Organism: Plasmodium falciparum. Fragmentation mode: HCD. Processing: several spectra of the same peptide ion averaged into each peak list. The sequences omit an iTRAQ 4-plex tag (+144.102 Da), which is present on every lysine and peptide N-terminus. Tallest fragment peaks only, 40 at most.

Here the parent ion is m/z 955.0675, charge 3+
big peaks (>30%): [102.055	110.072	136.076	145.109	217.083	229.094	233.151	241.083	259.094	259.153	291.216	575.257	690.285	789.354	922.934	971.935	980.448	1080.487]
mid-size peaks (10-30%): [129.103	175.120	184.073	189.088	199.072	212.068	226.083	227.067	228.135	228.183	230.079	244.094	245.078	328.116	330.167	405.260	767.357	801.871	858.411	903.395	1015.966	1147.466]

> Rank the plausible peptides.
NNSDDVNEDNKS(ph)LEDAEEEDTI [0.99]

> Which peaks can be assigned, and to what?
233.151: y2
259.153: b1
575.257: b4
690.285: b5
789.354: b6
903.395: b7
1147.466: b9
767.357: b11 2+
330.167: y3-H2O
858.411: b13-H3PO4 2+
922.934: b14-H3PO4 2+
980.448: b15-H3PO4 2+
1015.966: b16-H3PO4 2+
1080.487: b17-H3PO4 2+
189.088: int. DT-CO
199.072: int. DT-H2O
217.083: int. DT
226.083: int. NE-H2O
227.067: int. ED-H2O
230.079: int. DN
241.083: int. EE-H2O
244.094: int. NE
245.078: int. ED
259.094: int. EE
102.055: Imm-E
145.109: intact tag

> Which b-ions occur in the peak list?
b1, b4, b5, b6, b7, b9 and b11.

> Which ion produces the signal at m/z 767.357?
m/z 767.357 is identified as b11 2+, representing the first 11 residues (NNSDDVNEDNK), charge 2+.